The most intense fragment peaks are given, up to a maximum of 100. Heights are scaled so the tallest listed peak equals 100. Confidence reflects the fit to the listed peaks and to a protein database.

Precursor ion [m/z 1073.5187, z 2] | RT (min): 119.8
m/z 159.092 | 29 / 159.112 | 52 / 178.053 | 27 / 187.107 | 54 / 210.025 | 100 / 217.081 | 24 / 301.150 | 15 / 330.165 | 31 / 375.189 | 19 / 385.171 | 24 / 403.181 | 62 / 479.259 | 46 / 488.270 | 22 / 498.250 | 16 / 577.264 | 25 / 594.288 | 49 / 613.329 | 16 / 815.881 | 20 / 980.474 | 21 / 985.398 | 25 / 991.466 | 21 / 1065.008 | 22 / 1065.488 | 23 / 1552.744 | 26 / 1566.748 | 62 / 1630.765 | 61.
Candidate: SVSELPIM[Oxidation]HQDWLNGKEF 0.75 or SVSELPIMHQDW[Oxidation]LNGKEF 0.10 or SVSELPIMH[Oxidation]QDWLNGKEF 0.05
The fragments leave the site open.
Fragment annotation (top candidate): 594.288 -> y5, 1630.765 -> y13, 815.881 -> y13(2+), 980.474 -> y16(2+), 187.107 -> b2, 403.181 -> b4, 1552.744 -> b13, 577.264 -> y5-NH3, 385.171 -> b4-H2O, 498.250 -> b5-H2O, 159.112 -> a2, 375.189 -> a4, 1065.008 -> prec-NH3(2+), 217.081 -> internal SE, 330.165 -> internal SEL, 159.092 -> imm. W

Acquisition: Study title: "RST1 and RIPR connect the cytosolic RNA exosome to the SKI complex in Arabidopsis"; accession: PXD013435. In terms of species, the sample is from Arabidopsis thaliana. The sample: strain: Col-0; material: flower buds. Protease used: trypsin. Instrument used: Q Exactive.